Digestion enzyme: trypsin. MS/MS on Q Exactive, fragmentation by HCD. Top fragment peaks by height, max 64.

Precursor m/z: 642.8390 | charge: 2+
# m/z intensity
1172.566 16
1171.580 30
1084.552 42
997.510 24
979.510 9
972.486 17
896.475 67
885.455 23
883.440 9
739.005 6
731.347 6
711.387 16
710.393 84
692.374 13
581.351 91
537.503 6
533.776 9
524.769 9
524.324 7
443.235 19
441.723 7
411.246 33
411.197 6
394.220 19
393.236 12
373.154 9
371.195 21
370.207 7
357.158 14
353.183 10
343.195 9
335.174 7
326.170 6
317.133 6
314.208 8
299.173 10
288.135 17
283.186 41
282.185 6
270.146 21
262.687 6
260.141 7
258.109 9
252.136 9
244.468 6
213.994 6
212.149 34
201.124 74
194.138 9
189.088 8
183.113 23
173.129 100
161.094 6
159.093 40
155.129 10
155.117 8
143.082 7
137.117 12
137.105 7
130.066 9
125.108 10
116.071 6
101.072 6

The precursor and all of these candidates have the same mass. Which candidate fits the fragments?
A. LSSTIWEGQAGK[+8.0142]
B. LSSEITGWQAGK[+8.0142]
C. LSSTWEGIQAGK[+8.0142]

C fits best. Matched b and y ions stand at 9 for A, 8 for B and 11 for C.

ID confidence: 0.99
Marked peaks:
173.129 → a2
581.351 → y6
710.393 → y7
201.124 → b2
896.475 → y8
1084.552 → y10
283.186 → y3
159.093 → imm W
212.149 → y2
411.246 → y4
1171.580 → y11
183.113 → b2-H2O
371.195 → b4-H2O
270.146 → b3-H2O
394.220 → y4-NH3
288.135 → internal-TW
393.236 → y4-H2O
137.117 → y1-H2O
155.129 → y1
299.173 → internal-GIQ
373.154 → internal-WEG
194.138 → y2-H2O
533.776 → y10-H2O++
979.510 → y9-H2O
189.088 → internal-ST
370.207 → internal-GIQA
524.324 → y5
260.141 → internal-TW-CO
101.072 → imm Q
161.094 → internal-ST-CO